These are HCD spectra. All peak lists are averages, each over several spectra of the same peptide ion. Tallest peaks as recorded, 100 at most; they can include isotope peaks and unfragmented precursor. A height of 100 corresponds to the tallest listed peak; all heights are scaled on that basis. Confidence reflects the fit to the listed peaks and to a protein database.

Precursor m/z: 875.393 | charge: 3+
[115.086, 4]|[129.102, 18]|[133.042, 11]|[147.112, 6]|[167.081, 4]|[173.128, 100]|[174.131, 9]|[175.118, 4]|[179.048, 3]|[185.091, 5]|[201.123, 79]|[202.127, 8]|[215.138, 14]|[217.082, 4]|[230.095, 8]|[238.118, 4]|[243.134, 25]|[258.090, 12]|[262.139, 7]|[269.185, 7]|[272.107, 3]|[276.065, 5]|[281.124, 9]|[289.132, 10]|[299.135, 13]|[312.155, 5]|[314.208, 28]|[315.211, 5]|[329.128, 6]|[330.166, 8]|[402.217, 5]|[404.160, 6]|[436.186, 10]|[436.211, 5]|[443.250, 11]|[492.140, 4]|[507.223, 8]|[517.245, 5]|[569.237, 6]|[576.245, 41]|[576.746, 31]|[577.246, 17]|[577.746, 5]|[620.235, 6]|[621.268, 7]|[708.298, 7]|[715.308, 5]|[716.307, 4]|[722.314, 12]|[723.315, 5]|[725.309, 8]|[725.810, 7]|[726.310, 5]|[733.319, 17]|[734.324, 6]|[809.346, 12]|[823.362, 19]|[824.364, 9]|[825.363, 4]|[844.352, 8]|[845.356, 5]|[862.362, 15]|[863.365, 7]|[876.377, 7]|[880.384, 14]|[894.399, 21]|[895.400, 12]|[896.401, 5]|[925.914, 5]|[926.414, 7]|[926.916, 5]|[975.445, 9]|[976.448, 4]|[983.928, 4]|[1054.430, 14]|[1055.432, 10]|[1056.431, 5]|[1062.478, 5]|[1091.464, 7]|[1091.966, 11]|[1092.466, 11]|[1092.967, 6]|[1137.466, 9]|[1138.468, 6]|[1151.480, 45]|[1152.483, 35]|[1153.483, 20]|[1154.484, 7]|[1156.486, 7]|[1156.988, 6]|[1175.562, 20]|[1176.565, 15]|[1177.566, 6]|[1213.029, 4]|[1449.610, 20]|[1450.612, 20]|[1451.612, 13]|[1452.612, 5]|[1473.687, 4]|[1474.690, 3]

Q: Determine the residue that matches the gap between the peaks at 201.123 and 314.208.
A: With a residue mass of 113.084, leucine or isoleucine (L/I) matches the gap of 113.085.

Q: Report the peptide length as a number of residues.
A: The peptide is 23 residues long.

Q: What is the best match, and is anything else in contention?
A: {"SLLESEDC[Carbamidomethyl]KLPSNPC[Carbamidomethyl]ATTNAC[Carbamidomethyl]EK": 0.99}

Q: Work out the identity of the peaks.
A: 129.10 y1-H2O, 133.04 C(cam) immonium, 147.11 y1, 167.08 internal PS-H2O, 173.13 a2, 174.13 a2 iso1, 185.09 internal PS, 201.12 b2, 202.13 b2 iso1, 215.14 internal LE-CO, 217.08 internal ES, 230.10 internal PC[Carbamidomethyl]-CO, 243.13 internal LE, 258.09 internal PC[Carbamidomethyl], 276.07 internal DC[Carbamidomethyl], 281.12 internal PSN-H2O, 289.13 internal C[Carbamidomethyl]K, 299.14 internal PSN, 312.16 internal LES-H2O, 314.21 b3, 315.21 b3 iso1, 329.13 internal PC[Carbamidomethyl]A, 330.17 internal LES, 402.22 internal C[Carbamidomethyl]KL, 404.16 internal DC[Carbamidomethyl]K, 436.19 y3, 443.25 b4, 492.14 internal SEDC[Carbamidomethyl], 507.22 y4, 517.25 internal DC[Carbamidomethyl]KL, 576.25 y10++, 576.75 y10++ iso1, 577.25 y10++ iso2, 577.75 y10++ iso3, 621.27 y5, 722.31 y6, 723.32 y6 iso1, 725.31 y13++, 725.81 y13++ iso1, 726.31 y13++ iso2, 823.36 y7, 824.36 y7 iso1, 825.36 y7 iso2, 894.40 y8, 895.40 y8 iso1, 896.40 y8 iso2, 925.91 y16++, 926.41 y16++ iso1, 926.92 y16++ iso2, 1054.43 y9, 1055.43 y9 iso1, 1056.43 y9 iso2, 1062.48 b9, 1091.46 y19++, 1091.97 y19++ iso1, 1092.47 y19++ iso2, 1092.97 y19++ iso3, 1151.48 y10, 1152.48 y10 iso1, 1153.48 y10 iso2, 1154.48 y10 iso3, 1175.56 b10, 1176.57 b10 iso1, 1177.57 b10 iso2, 1449.61 y13, 1450.61 y13 iso1, 1451.61 y13 iso2, 1452.61 y13 iso3, 1473.69 b13, 1474.69 b13 iso1

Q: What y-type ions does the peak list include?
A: y1, y3, y4, y5, y6, y7, y8, y9, y10, y13, y16 and y19.

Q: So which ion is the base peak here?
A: Ion: a2. m/z: 173.128. Corresponds to the first 2 residues (SL), charge 1+, minus CO.